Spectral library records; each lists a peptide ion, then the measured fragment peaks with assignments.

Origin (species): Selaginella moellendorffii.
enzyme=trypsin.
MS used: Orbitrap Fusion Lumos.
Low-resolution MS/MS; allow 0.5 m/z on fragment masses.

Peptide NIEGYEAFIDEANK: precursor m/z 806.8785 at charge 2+
576.42	59	y5
577.48	24	b5
658.13	28	?
670.62	25	?
681.60	24	?
682.56	32	?
687.58	34	?
689.52	57	y6
693.56	39	y12(2+)
702.67	27	?
705.54	17	?
706.54	26	b6
730.79	17	?
744.64	71	?
745.69	30	?
749.78	25	?
752.71	38	?
760.51	32	?
769.64	39	?
770.70	73	?
771.53	17	?
773.76	21	?
774.77	18	?
775.60	32	?
776.49	28	?
777.58	20	?
780.83	23	?
783.09	19	?
786.81	24	?
788.37	39	?
789.39	43	?
790.31	28	?
791.47	20	?
793.01	26	?
794.79	32	?
795.82	23	?
797.82	55	prec-18(2+)
836.62	69	y7
837.59	23	y7 isotope
843.71	40	?
844.67	25	?
868.71	40	?
869.61	21	?
896.81	22	?
907.67	86	y8
908.73	38	y8 isotope
912.69	18	?
924.77	29	?
925.72	33	?
931.76	17	?
942.73	37	?
999.60	18	?
1030.73	38	?
1036.77	77	y9
1037.71	76	?
1038.77	18	?
1152.75	19	b10
1193.89	18	?
1199.83	23	y10
1250.97	25	?
1256.82	80	y11
1257.77	30	y11 isotope
1385.96	100	y12
1386.92	45	y12 isotope
ID confidence: firm, 99%